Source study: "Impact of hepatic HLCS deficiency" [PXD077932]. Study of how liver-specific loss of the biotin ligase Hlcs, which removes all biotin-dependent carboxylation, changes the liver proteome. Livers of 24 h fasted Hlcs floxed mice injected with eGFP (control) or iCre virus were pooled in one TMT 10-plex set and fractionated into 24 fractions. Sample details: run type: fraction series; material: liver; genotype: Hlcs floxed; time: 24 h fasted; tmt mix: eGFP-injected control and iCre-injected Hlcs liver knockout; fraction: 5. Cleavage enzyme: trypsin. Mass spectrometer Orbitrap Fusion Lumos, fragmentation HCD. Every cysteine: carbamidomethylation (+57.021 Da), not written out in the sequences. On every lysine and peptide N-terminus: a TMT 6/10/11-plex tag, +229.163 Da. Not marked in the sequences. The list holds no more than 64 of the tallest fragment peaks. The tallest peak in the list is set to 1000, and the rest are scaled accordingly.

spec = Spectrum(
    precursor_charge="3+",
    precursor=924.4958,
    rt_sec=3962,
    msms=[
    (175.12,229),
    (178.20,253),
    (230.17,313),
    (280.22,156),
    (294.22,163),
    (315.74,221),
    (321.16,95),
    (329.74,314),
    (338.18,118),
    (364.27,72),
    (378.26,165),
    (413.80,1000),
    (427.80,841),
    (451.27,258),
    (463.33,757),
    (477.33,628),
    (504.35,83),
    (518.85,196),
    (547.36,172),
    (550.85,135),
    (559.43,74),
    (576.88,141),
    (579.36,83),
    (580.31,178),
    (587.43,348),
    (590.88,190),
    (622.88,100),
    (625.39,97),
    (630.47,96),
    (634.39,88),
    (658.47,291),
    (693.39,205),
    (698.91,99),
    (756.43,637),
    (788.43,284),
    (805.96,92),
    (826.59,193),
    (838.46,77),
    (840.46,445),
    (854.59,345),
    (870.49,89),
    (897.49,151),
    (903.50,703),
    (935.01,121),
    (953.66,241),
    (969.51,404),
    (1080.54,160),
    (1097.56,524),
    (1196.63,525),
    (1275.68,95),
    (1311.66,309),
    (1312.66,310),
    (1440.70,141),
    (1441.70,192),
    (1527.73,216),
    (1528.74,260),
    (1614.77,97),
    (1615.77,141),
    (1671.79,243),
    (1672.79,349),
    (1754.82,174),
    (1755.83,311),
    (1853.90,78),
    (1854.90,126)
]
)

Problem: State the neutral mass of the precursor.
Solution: In daltons, 2770.466, from (m/z − 1.00728) × 3.

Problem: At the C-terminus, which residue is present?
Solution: Arginine (R)

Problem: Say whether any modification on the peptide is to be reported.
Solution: Affirmative: oxidation on M6.

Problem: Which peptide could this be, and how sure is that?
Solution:
1. KAPVVM(ox)GSSEDVQEFLEIYR [99%]

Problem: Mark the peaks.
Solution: {"y1": 175.12, "y2": 338.18, "y3": 451.27, "y4": 580.31, "y5": 693.39, "y6": 840.46, "y7": 969.51, "y8": 1097.56, "y9": 1196.63, "y10": 1311.66, "y11": 1440.70, "y12": 1527.73, "y13": 1614.77, "y14": 1671.79, "b1": 587.43, "b1++": 294.22, "b2": 658.47, "b2++": 329.74, "b3++": 378.26, "b4": 854.59, "b4++": 427.80, "b5": 953.66, "b5++": 477.33, "b6++": 550.85, "b7++": 579.36, "b8++": 622.88, "b11++": 788.43, "y2-NH3": 321.16, "y8-NH3": 1080.54, "y15-CH4SO": 1754.82, "y16-CH4SO": 1853.90, "a1": 559.43, "a2": 630.47, "a4": 826.59, "tag ion": 230.17, "y10 iso1": 1312.66, "y11 iso1": 1441.70, "y12 iso1": 1528.74, "y13 iso1": 1615.77, "y14 iso1": 1672.79, "y15-CH4SO iso1": 1755.83, "y16-CH4SO iso1": 1854.90}

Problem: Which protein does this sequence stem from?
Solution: Fructose-1,6-bisphosphatase 1 (Fbp1, Q9QXD6), residues 314 to 333.

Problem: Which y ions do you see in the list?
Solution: y1, y2, y3, y4, y5, y6, y7, y8, y9, y10, y11, y12, y13 and y14.

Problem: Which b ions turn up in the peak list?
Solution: b1, b2, b3, b4, b5, b6, b7, b8 and b11.